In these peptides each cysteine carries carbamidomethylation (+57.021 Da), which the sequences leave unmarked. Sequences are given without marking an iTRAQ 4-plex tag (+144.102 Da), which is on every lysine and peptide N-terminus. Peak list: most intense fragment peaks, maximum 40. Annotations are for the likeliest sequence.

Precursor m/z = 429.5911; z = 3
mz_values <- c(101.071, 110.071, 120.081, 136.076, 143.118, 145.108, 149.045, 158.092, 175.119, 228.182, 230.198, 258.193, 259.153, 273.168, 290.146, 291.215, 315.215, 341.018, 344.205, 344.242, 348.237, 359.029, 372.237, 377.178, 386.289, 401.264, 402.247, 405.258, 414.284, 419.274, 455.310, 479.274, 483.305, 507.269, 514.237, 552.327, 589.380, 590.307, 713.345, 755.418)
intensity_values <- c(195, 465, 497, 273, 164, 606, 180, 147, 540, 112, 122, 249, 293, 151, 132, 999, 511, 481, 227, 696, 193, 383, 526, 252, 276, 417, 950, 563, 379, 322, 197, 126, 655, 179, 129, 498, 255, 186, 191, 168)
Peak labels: 291.215 -> y(1) +K, 419.274 -> y(2) +Q, 589.380 -> y(4) +GL, 258.193 -> b(1) +I, 315.215 -> b(2) +G, 483.305 -> b(4) +PA, 755.418 -> b(7) +SQG, 401.264 -> y(2)-H2O, 402.247 -> y(2)-NH3, 552.327 -> b(5)-H2O, 230.198 -> a(1), 455.310 -> a(4), 101.071 -> immonium Q, 145.108 -> tag ion
Candidate sequences:
* IGPASQGLQK 90%
Mods: only the fixed ones; Calculated monoisotopic mass: 1285.7598 Da; Mass error: -6.4 ppm; Intensity explained: 44%; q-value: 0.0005; Protein match: Carbonic anhydrase 2 (Ca2, P00920); Protein positions: 149-158; Species: Mus musculus; Stretches of unproven order: P3-A4, S5-Q6

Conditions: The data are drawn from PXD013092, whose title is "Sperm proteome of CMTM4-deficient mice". The material is from Mus musculus. The sample: material: sperm; itraq mix: Cmtm4 knockout and wild type. Cleavage enzyme: trypsin. Data were collected on Q Exactive.